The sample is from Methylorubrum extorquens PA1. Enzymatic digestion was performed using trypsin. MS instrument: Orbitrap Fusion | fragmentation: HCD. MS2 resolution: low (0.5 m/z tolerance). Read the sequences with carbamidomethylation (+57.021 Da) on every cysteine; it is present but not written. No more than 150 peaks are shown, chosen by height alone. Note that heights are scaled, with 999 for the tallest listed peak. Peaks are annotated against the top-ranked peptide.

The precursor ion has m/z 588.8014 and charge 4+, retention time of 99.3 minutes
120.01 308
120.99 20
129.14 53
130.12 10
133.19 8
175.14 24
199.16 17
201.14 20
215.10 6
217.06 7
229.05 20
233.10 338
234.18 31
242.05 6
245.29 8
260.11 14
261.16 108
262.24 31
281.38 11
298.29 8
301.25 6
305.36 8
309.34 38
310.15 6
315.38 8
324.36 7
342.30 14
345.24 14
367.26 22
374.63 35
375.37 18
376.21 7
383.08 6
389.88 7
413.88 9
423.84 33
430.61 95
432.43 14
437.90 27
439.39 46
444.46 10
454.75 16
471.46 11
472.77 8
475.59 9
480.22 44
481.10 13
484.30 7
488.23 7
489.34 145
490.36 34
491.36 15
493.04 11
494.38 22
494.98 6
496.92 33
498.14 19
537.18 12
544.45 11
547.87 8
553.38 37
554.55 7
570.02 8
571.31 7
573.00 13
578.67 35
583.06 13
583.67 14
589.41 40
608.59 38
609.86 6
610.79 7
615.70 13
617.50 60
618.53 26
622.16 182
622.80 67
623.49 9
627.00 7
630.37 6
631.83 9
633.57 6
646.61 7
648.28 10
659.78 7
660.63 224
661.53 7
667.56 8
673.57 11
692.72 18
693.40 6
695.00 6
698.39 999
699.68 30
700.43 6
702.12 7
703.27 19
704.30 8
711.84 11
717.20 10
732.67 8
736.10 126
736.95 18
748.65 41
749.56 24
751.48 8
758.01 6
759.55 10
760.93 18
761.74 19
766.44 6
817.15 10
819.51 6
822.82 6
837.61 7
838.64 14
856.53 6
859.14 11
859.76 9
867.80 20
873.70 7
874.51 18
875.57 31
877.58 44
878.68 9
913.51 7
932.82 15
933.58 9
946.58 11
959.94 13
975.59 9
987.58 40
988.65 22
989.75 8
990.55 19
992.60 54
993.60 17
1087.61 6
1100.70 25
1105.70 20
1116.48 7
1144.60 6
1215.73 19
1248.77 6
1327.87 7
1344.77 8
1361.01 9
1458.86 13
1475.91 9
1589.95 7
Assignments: y1 +R 175.14; y6 617.50; y6²⁺ 309.34; y7 +M 748.65; y8 +E 877.58; y8²⁺ 439.39; y9 +D 992.60; y9²⁺ 496.92; y10 +I 1105.70; y10²⁺ 553.38; y17³⁺ 660.63; y18³⁺ +L 698.39; y19³⁺ +L 736.10; b2 +FL 261.16; y8-H2O²⁺ 430.61; a2 233.10; b4 or y5 489.34; y16³⁺ or b15³⁺ 622.16; immonium F 120.01; y6+i 618.53; y7+i 749.56; y8+i 878.68; y9+i 993.60
Suggested sequence: FLLDMGRDWIIDEMKGSGLR
Assignment confidence: secure, 99%
Molecular formula: C104H166N28O30S2
Matched intensity: 63%
Bond coverage: 9 of 19
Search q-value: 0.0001
Organism: Methylorubrum extorquens
Precursor neutral mass: 2351.176 Da
Order not shown by the fragments: D4-I10, K15-L19